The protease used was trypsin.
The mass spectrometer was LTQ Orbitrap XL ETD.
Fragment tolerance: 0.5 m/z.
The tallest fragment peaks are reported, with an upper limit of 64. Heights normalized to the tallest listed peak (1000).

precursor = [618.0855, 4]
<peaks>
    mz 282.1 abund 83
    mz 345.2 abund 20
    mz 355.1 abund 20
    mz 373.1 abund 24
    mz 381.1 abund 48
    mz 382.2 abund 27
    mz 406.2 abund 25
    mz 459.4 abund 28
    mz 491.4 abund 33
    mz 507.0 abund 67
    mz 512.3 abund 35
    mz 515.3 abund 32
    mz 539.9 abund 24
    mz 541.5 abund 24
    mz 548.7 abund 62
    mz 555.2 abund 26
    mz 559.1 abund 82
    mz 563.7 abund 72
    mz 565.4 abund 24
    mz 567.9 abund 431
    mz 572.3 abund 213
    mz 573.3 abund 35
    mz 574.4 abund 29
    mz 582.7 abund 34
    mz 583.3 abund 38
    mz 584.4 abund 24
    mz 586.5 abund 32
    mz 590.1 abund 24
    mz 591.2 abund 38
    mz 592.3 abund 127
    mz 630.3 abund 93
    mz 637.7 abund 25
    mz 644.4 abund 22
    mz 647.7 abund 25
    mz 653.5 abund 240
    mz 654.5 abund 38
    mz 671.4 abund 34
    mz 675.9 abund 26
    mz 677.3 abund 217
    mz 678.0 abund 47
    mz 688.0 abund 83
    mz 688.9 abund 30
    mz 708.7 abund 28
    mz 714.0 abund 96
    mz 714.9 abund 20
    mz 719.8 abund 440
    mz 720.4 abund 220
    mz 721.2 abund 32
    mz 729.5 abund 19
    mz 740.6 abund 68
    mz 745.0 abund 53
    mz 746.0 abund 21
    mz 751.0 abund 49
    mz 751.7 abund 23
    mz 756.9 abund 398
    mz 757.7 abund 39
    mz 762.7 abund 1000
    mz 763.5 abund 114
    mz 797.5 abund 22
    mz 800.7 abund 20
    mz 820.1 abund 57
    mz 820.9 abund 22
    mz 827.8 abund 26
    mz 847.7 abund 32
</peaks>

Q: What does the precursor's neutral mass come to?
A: The expression (m/z − 1.00728) × 4 evaluates to 2468.313 Da.

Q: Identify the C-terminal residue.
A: K, lysine.

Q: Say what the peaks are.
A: y3 +PTK 345.2 | y5 +GL 515.3 | y14^2+ 688.0 | y17^3+ +ERN 592.3 | y19^3+ +AL 653.5 | y20^3+ +A 677.3 | y21^3+ +Q 719.8 | y22^3+ +Q 762.7 | b5 512.3 | b6 +A 583.3 | b14-H2O^2+ 720.4

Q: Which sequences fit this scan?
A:
* ALQQAALERNPAGHPTEAVGLPTK (confidence 0.99)

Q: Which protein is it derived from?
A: Putative retrotransposon hot spot (RHS) protein (C4B63_403g6, A0A2V2UFS7), residues 757 to 780.

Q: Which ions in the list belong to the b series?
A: b5 and b6.

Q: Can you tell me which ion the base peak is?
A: Identity of m/z 762.7: y22^3+ - the last 22 residues (QQAALERNPAGHPTEAVGLPTK), charge 3+.

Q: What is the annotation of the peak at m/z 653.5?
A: The peak at m/z 653.5 belongs to y19^3+, i.e. the last 19 residues (ALERNPAGHPTEAVGLPTK), charge 3+.